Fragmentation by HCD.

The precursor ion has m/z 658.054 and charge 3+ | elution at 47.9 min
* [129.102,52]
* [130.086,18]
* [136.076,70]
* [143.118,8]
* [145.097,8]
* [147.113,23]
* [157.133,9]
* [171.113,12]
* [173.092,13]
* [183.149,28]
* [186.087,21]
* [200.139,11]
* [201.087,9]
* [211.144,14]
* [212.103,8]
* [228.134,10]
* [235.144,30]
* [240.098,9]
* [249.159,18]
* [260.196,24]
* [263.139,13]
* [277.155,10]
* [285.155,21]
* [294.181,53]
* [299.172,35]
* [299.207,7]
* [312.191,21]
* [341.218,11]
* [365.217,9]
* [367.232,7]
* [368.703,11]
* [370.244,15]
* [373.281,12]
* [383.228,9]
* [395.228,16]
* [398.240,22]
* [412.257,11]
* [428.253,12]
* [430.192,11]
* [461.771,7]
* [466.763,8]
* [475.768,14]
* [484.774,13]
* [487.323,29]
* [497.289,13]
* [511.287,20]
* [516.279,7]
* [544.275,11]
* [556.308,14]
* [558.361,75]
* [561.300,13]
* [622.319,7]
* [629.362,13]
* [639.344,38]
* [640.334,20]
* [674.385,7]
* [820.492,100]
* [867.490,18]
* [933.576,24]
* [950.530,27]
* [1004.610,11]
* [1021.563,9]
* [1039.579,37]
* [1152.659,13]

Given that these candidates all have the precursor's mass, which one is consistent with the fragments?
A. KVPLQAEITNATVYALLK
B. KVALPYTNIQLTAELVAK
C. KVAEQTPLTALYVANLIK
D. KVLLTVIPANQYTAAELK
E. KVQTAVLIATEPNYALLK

Best fit: C
Count the b and y ions that match: 3 for A, 2 for B, 15 for C, 2 for D and 3 for E.

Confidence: almost certain
Interpreted peaks:
y1-H2O: 129.102
y1-NH3: 130.086
immonium Y: 136.076
int(VA-CO): 143.118
int(TA-CO): 145.097
y1: 147.113
int(VA): 171.113
int(TA): 173.092
int(AN): 186.087
int(NL-CO): 200.139
int(AE): 201.087
b2-NH3: 211.144
int(NL): 228.134
int(YV-CO): 235.144
int(LY-CO): 249.159
y2: 260.196
int(YV): 263.139
int(LY): 277.155
int(VAN): 285.155
int(TPL-H2O): 294.181
int(ANL): 299.172
b3: 299.207
int(TPL): 312.191
int(NLI): 341.218
b7-H2O++: 368.703
y3: 373.281
int(PLTA): 383.228
int(VANL): 398.240
int(ANLI): 412.257
b4: 428.253
int(AEQT): 430.192
b9-H2O++: 475.768
b9++: 484.774
y4: 487.323
b10-H2O++: 511.287
b5: 556.308
y5: 558.361
b6-H2O: 639.344
b6-NH3: 640.334
y7: 820.492
b8: 867.490
y8: 933.576
b9-H2O: 950.530
y9: 1004.610
b10-H2O: 1021.563
b10: 1039.579
b11: 1152.659